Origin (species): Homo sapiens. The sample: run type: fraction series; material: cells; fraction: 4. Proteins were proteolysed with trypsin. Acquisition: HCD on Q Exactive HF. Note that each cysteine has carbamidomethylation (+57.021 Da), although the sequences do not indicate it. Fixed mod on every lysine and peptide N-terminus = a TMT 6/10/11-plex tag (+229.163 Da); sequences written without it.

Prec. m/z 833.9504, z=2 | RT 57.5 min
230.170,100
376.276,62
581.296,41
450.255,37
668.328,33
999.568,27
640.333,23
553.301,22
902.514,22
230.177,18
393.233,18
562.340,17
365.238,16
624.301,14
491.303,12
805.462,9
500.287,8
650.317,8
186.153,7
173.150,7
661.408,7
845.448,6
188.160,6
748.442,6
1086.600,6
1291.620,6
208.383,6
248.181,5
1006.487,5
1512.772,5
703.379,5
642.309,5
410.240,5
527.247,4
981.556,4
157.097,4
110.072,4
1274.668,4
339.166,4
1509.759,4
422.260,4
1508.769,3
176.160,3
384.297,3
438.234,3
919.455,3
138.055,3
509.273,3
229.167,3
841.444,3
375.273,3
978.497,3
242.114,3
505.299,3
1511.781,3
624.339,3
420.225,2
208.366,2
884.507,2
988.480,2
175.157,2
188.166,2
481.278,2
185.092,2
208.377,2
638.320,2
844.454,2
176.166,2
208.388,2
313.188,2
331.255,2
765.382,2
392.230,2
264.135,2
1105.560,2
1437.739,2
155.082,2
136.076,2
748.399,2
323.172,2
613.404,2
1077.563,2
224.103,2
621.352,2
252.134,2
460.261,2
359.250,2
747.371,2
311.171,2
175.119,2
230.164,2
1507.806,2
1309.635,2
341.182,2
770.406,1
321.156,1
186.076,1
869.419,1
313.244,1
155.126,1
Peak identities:
imm. Y: 136.076
int PG: 155.082
int SP-CO: 157.097
int SP: 185.092
int PGS-H2O: 224.103
intact tag: 230.170
int PGS: 242.114
int PPG: 252.134
int SPPG: 339.166
int PGSV: 341.182
y1-NH3: 359.250
a1: 365.238
y1: 376.276
b1: 393.233
a2: 422.260
int PPGSV: 438.234
b2: 450.255
y2: 491.303
y8++: 500.287
int PPGSVA: 509.273
int PGSVAD: 527.247
a3: 553.301
y3: 562.340
b3: 581.296
a4: 640.333
b4-H2O: 650.317
y4: 661.408
b4: 668.328
b5-H2O: 747.371
y5: 748.442
b5: 765.382
y6: 805.462
y7-H2O: 884.507
y7: 902.514
b7: 919.455
a8: 978.497
y8-H2O: 981.556
b8-H2O: 988.480
y8: 999.568
b8: 1006.487
a9: 1077.563
y9: 1086.600
b9: 1105.560
y11: 1274.668
b11: 1291.620
Assignment: YGMSPPGSVADK
Confidence in the match: 99%
Next best: none
Mods: only the fixed ones; Intensity explained: 75%; From protein: Large ribosomal subunit protein uL24m (MRPL24, Q96A35); Position in protein: 21-32; Organism: Homo sapiens; Neutral mass: 1665.886 Da; Residues the ladder does not order: none